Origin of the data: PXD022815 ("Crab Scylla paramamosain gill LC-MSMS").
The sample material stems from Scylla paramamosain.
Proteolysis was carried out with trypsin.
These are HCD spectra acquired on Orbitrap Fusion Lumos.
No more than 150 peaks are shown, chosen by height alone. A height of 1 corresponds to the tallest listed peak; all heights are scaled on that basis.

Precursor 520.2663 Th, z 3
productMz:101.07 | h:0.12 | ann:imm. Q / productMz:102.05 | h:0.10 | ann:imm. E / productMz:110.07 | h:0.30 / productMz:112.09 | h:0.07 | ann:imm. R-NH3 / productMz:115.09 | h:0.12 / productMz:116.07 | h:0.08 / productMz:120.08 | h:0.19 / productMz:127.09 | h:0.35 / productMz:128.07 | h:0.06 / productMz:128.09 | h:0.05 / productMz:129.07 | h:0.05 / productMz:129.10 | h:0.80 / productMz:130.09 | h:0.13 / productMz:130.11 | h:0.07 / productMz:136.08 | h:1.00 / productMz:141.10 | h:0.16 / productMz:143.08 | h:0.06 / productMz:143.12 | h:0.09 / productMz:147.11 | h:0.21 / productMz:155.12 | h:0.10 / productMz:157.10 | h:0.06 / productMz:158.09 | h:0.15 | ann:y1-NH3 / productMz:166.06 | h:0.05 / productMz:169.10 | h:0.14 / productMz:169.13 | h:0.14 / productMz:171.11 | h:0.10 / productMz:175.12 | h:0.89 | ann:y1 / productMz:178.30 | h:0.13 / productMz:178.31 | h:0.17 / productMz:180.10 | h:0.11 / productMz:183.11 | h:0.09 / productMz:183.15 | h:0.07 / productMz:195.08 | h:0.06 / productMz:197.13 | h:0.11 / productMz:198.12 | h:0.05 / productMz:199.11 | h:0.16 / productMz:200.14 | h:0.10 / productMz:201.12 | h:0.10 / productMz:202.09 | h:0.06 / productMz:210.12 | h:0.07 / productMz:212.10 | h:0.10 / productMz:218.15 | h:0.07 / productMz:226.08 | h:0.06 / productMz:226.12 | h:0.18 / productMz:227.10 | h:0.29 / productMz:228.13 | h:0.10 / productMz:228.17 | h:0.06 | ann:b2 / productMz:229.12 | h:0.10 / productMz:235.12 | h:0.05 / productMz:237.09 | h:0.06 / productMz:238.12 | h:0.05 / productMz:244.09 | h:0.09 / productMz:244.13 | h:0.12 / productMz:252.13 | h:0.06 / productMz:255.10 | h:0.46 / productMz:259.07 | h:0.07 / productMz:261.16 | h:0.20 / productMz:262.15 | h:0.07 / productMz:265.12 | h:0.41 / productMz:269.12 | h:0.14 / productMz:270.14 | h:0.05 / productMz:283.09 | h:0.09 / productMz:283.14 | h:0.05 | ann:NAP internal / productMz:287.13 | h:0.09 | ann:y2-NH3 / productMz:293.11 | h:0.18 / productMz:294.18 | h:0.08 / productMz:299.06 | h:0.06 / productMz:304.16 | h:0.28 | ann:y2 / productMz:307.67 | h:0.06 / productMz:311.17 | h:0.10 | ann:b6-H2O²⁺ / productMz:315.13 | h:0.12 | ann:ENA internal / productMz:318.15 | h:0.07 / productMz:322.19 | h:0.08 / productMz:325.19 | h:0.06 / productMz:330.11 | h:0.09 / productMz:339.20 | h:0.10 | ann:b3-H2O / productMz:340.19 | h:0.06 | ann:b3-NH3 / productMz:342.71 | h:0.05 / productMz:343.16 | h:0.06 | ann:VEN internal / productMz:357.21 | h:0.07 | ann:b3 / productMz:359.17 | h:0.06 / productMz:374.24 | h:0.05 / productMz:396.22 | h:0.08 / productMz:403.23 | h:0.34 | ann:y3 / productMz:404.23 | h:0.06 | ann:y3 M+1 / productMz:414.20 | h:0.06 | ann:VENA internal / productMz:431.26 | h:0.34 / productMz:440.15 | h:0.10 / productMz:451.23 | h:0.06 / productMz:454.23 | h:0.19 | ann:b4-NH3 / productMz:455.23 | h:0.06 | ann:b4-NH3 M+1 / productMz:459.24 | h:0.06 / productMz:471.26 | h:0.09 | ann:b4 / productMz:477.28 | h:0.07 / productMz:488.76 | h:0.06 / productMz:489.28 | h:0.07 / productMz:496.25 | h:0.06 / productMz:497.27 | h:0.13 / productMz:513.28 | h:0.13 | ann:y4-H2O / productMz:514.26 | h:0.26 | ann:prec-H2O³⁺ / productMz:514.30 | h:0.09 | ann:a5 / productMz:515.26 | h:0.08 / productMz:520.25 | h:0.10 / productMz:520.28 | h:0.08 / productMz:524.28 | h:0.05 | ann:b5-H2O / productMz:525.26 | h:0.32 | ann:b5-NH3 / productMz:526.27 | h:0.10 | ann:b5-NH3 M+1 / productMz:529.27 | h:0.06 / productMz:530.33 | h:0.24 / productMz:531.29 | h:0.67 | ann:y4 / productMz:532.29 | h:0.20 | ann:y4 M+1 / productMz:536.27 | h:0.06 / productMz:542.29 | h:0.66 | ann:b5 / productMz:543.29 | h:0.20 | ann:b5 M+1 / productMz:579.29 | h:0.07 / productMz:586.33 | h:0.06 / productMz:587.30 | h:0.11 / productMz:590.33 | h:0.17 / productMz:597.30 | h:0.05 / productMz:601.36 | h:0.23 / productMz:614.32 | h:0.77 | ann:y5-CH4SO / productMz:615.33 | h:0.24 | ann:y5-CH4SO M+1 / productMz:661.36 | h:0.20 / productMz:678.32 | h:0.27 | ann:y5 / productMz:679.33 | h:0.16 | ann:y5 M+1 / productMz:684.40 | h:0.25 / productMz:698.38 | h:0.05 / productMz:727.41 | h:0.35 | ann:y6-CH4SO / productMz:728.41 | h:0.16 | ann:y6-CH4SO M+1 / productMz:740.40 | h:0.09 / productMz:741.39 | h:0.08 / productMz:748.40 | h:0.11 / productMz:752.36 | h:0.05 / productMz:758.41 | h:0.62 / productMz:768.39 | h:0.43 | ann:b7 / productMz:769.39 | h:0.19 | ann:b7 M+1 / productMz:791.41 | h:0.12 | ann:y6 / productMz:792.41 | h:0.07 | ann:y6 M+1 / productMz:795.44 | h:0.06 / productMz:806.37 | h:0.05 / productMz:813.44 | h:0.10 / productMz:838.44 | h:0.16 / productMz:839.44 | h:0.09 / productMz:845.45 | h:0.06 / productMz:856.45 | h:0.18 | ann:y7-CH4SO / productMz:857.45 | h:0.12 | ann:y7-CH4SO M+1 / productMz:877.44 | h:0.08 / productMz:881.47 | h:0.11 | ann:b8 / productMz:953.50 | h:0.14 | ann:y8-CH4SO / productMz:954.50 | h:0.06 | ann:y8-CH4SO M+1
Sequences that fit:
* KVENAPELM(ox)QVER, probability 99%
Modifications: oxidation on M9
Chemical formula: C65H111N19O23S
Monoisotopic mass: 1557.7821 Da
Precursor error: -3.2 ppm
Explained intensity: 40%
Cleavages seen: 10 of 12
Taxon: Scylla paramamosain
Precursor neutral mass: 1557.777 Da
Order not shown by the fragments: K1-V2, P6-E7